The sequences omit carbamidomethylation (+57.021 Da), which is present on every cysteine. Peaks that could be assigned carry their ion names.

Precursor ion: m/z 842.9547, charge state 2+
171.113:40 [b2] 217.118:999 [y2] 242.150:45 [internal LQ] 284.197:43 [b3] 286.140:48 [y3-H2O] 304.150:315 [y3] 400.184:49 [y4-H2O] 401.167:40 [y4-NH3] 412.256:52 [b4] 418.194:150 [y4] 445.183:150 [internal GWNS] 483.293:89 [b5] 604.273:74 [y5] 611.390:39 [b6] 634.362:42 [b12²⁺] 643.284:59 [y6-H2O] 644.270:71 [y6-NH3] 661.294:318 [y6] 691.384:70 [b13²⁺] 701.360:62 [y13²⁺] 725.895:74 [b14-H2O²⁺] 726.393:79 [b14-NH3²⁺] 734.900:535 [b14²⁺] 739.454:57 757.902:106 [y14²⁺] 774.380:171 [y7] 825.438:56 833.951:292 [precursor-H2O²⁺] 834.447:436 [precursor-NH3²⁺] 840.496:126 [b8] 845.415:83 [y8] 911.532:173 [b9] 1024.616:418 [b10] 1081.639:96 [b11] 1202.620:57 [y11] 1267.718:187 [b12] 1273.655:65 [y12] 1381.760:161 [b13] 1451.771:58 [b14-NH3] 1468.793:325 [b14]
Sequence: AVLQAKQTALGWNSPT (0.99)
Chemical formula: C75H121N21O23
Theoretical neutral mass: 1683.8944 Da
Intensity explained: 98%
Cleavages seen: 12 of 15
Order not fixed by the main ion series: A1-V2, Q7-T8, P15-T16

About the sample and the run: Sample details: run type: standard. For these spectra the fragmentation method was HCD. The peptides are synthetic standards.